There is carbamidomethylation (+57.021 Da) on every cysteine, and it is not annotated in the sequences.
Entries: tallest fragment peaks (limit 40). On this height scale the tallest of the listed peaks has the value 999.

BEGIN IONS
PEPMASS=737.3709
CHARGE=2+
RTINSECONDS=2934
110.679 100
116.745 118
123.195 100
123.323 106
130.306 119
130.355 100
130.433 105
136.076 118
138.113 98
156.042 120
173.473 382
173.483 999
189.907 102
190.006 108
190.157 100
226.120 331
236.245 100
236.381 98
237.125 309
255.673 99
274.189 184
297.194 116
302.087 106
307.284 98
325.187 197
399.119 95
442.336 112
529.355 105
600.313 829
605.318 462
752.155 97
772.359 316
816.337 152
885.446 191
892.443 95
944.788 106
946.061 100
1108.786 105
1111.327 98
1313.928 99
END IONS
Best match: TYPGAVLGDPNDVR (confidence 0.90)
Formula: C64H100N18O22
Calculated mass: 1472.7260 Da
Mass error: +0.9 ppm
Bond coverage: 5 of 13
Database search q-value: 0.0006
Order not shown by the fragments: T1-Y2, P3-V6, G8-D9, P10-D12, V13-R14
Annotated peaks: 136.076 -> immonium Y | 226.120 -> int(PGA) | 237.125 -> a2 | 274.189 -> y2 | 325.187 -> int(PGAV) | 600.313 -> y5 | 605.318 -> y12^2 | 772.359 -> y7 | 885.446 -> y8

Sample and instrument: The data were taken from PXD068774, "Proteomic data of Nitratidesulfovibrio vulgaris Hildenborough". Organism of origin: Nitratidesulfovibrio vulgaris str. Hildenborough. The sample: strain: Hildenborough DSM 644; material: whole cell pellet; treatment: no sulfamethoxazole; dose: 0 µM; medium: hydrogen, acetate, sulfate; time: day 31, late stationary phase; extract: tryptic digest of crude extract. The peptides come from proteins digested with trypsin. The measurements used Orbitrap Fusion as the mass spectrometer and HCD for fragmentation.